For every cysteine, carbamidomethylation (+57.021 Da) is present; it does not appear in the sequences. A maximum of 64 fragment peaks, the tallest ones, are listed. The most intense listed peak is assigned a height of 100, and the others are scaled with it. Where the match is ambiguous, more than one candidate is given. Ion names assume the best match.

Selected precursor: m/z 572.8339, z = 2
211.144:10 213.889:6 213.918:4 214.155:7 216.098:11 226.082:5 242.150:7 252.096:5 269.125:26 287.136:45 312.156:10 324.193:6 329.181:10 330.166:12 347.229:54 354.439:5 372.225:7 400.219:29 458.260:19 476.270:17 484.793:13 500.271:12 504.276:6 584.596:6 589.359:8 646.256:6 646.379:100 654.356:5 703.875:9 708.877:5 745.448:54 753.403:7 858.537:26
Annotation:
| m/z | ion |
|---|---|
| 347.229 | y2 |
| 476.270 | y3 |
| 589.359 | y4 |
| 646.379 | y5 |
| 745.448 | y6 |
| 858.537 | y7 |
| 287.136 | b3 |
| 400.219 | b4 |
| 458.260 | y3-H2O |
| 484.793 | y8-H2O++ |
| 269.125 | b3-H2O |
| 372.225 | a4 |
| 214.155 | internal-QL-CO |
| 216.098 | internal-SQ |
| 242.150 | internal-QL |
| 312.156 | internal-EK(lac)-H2O |
| 329.181 | internal-SQL |
| 330.166 | internal-EK(lac) |
| 500.271 | internal-GIEK(lac) |
Top candidate: ASQLVGIEK(lac)K (confidence 0.80) / ASQLVGIEKK(lac) (confidence 0.10)
Protein's organism: Homo sapiens | Neutral mass: 1143.653 Da

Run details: organism=Homo sapiens. Recorded for this sample: strain: HepG2; material: cells; health: hepatoblastoma; genotype: wild type; extract: lysine lactylation peptide enrichment (pan anti-Kla). For digestion, trypsin was used. Spectra were acquired by HCD fragmentation; the instrument was Q Exactive HF.